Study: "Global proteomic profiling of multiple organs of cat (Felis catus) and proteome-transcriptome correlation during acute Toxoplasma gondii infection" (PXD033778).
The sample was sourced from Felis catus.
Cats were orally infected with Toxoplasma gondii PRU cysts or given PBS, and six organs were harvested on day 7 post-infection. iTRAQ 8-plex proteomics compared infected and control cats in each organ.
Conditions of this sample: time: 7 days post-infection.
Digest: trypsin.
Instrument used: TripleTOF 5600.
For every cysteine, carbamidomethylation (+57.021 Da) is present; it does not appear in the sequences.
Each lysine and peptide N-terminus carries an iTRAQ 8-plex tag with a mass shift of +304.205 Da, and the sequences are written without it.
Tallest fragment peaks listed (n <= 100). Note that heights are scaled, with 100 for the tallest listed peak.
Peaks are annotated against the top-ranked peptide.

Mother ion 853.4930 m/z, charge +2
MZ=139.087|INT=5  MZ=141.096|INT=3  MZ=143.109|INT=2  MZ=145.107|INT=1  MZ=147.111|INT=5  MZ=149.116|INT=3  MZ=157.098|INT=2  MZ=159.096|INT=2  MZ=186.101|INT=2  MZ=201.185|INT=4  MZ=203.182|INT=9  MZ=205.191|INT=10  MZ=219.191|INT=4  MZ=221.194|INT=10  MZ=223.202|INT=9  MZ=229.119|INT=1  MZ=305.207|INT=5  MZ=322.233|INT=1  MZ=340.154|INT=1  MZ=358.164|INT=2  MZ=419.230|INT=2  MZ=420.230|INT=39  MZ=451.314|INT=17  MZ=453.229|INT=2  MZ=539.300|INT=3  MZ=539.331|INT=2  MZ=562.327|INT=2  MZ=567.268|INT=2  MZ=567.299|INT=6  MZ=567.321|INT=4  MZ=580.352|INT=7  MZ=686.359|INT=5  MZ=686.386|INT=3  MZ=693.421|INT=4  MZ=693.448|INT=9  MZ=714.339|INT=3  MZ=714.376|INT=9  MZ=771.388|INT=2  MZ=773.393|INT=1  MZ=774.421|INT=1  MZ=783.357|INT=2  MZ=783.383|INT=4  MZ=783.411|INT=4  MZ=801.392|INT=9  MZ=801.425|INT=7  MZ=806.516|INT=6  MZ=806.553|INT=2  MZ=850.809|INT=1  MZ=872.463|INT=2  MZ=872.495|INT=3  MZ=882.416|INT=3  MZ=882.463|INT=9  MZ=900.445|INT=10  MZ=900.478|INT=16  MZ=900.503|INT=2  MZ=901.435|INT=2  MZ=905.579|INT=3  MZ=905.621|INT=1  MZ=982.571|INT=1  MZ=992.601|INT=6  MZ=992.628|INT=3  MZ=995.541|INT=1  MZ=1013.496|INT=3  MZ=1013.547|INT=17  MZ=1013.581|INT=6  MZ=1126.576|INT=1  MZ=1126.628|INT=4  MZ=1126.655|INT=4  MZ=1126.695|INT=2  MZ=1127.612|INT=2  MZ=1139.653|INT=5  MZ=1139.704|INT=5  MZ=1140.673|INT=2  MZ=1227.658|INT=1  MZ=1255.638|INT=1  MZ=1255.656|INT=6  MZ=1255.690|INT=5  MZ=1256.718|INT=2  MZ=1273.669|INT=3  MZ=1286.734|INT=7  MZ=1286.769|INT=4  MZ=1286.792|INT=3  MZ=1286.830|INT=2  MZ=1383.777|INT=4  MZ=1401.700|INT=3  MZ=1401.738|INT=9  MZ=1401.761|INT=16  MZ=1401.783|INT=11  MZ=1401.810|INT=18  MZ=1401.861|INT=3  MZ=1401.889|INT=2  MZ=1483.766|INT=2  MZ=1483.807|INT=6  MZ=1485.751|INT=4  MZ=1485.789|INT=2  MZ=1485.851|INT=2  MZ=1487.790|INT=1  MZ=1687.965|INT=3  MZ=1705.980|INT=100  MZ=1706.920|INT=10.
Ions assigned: 451.314 (y1 +K) | 580.352 (y2 +E) | 693.448 (y3 +L) | 806.516 (y4 +I) | 905.579 (y5 +V) | 992.628 (y6 +S) | 1139.704 (y7 +F) | 1286.769 (y8 +F) | 567.299 (b2 +DF) | 714.376 (b3 +F) | 900.478 (b5 +SV) | 1013.547 (b6 +I) | 1126.655 (b7 +L) | 1255.690 (b8 +E) | 783.411 (b4-H2O) | 882.463 (b5-H2O) | 995.541 (b6-H2O) | 686.386 (a3)
Proposed sequence: DFFSVILEK
Conf.: 99%
Modified residues: only the fixed ones; Elemental formula: C67[13C]14H128N16[15N]2O21; Precursor error: -11.6 ppm; Neutral mass: 1704.971 Da